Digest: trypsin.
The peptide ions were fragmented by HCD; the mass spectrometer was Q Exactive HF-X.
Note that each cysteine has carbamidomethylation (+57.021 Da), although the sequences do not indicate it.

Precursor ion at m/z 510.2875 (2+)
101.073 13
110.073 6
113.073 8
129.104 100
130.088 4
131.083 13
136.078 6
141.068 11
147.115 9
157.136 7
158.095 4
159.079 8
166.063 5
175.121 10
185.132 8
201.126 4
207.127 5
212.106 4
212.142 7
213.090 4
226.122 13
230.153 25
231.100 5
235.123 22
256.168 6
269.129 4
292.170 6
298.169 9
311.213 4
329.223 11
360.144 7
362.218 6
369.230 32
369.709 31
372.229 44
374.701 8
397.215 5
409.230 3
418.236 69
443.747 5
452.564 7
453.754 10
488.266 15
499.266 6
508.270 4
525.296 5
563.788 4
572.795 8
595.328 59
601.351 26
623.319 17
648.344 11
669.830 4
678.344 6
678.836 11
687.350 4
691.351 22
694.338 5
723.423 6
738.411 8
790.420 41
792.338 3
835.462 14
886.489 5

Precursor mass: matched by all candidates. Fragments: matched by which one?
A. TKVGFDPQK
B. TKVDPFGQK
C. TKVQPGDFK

A, i.e. TKVGFDPQK.

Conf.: 0.99
Assignments:
y1-H2O	129.104
y3	372.229
y7	790.420
b2	230.153
y6	691.351
imm(Q)	101.073
b3	329.223
b6	648.344
y1	147.115
b2-H2O	212.142
b3-H2O	311.213
y1-NH3	130.088
Probable co-eluting peptide: GTQTEEYKPEPPR, charge 3, m/z 511.26; its peaks: b2 159.079, y1 175.121, y3 369.230, y5 595.328, y6 723.423, y7 886.489